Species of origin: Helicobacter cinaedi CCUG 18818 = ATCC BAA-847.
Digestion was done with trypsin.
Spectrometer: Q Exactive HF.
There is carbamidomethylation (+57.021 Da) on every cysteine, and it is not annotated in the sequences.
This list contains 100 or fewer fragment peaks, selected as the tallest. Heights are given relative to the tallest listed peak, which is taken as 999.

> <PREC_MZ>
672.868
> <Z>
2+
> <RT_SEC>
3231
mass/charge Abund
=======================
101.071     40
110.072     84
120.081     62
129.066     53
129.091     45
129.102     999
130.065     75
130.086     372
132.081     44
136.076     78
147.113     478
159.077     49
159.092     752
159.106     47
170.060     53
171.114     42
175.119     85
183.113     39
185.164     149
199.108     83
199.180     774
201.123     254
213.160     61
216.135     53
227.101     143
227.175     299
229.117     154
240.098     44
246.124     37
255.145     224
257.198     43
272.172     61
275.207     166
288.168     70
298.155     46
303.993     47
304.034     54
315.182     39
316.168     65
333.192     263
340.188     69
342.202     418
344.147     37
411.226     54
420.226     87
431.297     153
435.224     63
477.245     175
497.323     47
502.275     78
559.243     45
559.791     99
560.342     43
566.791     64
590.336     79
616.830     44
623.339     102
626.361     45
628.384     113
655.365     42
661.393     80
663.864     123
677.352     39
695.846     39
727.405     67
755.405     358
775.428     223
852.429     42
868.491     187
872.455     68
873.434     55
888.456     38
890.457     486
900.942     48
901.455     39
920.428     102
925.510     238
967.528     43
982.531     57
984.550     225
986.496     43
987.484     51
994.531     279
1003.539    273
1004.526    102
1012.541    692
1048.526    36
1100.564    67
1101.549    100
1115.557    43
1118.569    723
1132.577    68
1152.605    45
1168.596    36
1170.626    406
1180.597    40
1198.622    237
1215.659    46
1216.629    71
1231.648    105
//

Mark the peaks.
147.113 is y1, 333.192 is y2, 420.226 is y3, 477.245 is y4, 590.336 is y5, 1004.526 is y8, 1132.577 is y9, 566.791 is y9++, 623.339 is y10++, 213.160 is b2, 497.323 is b4, 626.361 is b5, 755.405 is b6, 868.491 is b7, 925.510 is b8, 1012.541 is b9, 1198.622 is b10, 129.102 is y1-H2O, 130.086 is y1-NH3, 315.182 is y2-H2O, 316.168 is y2-NH3, 986.496 is y8-H2O, 987.484 is y8-NH3, 1115.557 is y9-NH3, 994.531 is b9-H2O, 185.164 is a2, 727.405 is a6, 984.550 is a9, 1170.626 is a10, 663.864 is precursor-H2O++, 101.071 is immonium Q, 159.092 is immonium W

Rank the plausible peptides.
VLQREEIGSWK, probability 99%

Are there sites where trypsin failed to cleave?
Missed sites: 1, after R4.

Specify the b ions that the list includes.
b2, b4, b5, b6, b7, b8, b9 and b10.

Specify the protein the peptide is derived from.
Type VI secretion protein, EvpB/VC_A0108 family (evpB, A0AAI8MPS7), residues 396 to 406.